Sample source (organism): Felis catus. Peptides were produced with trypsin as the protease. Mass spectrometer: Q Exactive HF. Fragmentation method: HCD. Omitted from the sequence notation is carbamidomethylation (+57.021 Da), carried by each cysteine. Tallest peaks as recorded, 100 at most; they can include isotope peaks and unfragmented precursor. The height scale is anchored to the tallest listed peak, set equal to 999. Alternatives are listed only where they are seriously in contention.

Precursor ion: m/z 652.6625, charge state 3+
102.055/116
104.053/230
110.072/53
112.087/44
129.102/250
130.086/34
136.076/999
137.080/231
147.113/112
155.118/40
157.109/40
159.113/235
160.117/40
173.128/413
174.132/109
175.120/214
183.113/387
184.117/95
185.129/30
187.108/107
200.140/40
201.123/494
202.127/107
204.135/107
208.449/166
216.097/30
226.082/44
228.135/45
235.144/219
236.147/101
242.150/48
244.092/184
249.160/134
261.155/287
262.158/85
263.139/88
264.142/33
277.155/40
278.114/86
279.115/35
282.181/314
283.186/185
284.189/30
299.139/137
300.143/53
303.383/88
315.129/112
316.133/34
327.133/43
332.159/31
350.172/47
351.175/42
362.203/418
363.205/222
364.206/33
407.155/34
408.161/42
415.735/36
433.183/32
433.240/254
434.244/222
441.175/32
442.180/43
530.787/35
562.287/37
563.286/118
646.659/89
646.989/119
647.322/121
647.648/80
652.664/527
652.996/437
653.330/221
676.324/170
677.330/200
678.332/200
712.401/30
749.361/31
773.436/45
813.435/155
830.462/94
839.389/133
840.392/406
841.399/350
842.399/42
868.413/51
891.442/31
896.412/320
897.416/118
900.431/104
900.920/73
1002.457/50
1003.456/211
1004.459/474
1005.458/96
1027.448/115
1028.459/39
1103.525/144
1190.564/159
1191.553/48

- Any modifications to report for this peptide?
  No.

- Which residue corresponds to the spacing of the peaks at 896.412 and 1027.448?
  The residue matching the gap of 131.036 is methionine (M), residue mass 131.040.

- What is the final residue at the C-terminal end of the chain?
  Arginine, R.

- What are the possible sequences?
  RSYVSSSEMVGGGLASGRR, 0.99

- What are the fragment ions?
  102.055: E immonium, 104.053: M immonium, 112.087: R-NH3 immonium, 136.076: Y immonium, 137.080: Y immonium 13C, 157.109: y1-H2O, 175.120: y1, 216.097: internal ASG, 228.135: internal GGL, 242.150: internal GLA, 332.159: b6-NH3²⁺, 350.172: internal SYV, 415.735: y9²⁺, 530.787: y11²⁺, 646.659: precursor-H2O³⁺, 646.989: precursor-NH3³⁺, 647.322: precursor-NH3³⁺ 13C, 652.664: precursor³⁺, 652.996: precursor³⁺ 13C, 653.330: precursor³⁺ 13C2, 749.361: b7-H2O, 773.436: y8, 813.435: y9-NH3, 830.462: y9, 868.413: a8, 891.442: b18²⁺, 896.412: b8, 897.416: b8 13C, 900.431: y18²⁺, 1027.448: b9, 1028.459: b9 13C
Looks chimeric with: ISVYYNEATGGK/2 at m/z 651.32, with 147.113: y1, 201.123: b2, 204.135: y2, 261.155: y3, 362.203: y4, 433.240: y5, 562.287: y6, 676.324: y7, 839.389: y8, 1002.457: y9